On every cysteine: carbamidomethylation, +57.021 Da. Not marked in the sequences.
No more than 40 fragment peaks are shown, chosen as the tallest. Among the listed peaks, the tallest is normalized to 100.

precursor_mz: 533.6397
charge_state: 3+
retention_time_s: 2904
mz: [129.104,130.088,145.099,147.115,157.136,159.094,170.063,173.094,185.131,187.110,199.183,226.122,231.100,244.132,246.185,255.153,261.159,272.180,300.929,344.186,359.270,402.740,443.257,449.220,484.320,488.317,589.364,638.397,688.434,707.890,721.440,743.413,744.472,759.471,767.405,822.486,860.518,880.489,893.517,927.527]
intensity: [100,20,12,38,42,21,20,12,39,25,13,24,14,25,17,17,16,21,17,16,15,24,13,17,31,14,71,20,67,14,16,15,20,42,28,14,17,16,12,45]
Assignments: y1+ +K (147.115) | y2+ +N (261.159) | y8+ (927.527) | y12++ (707.890) | y13++ +A (743.413) | b2+ +IA (185.131) | y1-H2O+ (129.104) | y1-NH3+ (130.088) | y2-NH3+ (244.132) | a2+ (157.136)
Candidate sequences:
* IALMDKPVIDEINK	fairly high
Molecular formula: C71H123N17O22S; Bonds covered: 5 of 13; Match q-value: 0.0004; Protein's organism: Carnobacterium divergens; Residues whose order the peaks leave open: L3-K6, P7-I12
Probable second peptide in the scan: KLLEPGTTAVTELVK [z=3] - y2+ (246.185) | y3+ (359.270) | b4+ (484.320) | y4+ (488.317) | y5+ (589.364) | b6+ (638.397) | y6+ (688.434) | y7+ (759.471) | y8+ (860.518)

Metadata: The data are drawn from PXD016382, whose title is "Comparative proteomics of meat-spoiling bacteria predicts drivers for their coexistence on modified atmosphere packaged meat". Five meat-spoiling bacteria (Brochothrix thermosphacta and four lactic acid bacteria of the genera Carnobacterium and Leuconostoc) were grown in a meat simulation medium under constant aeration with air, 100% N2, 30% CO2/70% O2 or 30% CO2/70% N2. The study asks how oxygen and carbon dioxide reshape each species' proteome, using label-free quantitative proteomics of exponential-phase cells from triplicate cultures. Conditions of this sample: material: bacterial cells; medium: meat simulation medium; time: exponential growth phase. Digestion was done with trypsin. Fragmentation by HCD; spectra measured on Q Exactive HF-X.